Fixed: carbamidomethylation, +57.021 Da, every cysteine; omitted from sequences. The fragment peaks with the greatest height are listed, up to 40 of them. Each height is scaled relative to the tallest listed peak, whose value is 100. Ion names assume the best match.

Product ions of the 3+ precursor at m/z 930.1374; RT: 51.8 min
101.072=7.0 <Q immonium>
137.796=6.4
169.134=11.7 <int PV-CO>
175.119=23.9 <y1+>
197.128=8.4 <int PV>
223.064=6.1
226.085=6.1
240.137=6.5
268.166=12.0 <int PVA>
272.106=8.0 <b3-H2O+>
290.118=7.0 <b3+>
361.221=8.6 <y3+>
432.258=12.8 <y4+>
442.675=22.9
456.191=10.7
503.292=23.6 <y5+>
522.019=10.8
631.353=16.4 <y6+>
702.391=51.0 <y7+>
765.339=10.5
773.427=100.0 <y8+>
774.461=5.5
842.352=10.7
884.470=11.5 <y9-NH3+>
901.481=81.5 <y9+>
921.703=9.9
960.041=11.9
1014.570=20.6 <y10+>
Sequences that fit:
1) MGTVTTPVAVATNSSDNQLQAAQAASVR	0.90
Elemental formula: C114H194N36O43S | Precursor error: +3.0 ppm | Share of listed intensity explained: 77% | Protein: FecR protein domain-containing protein (HMPREF9195_02280, A0AA87TE38)

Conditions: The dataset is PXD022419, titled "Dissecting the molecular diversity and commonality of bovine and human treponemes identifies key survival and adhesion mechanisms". Sample conditions: material: cell pellet. Enzymatic digestion was performed using trypsin. Instrument: Q Exactive.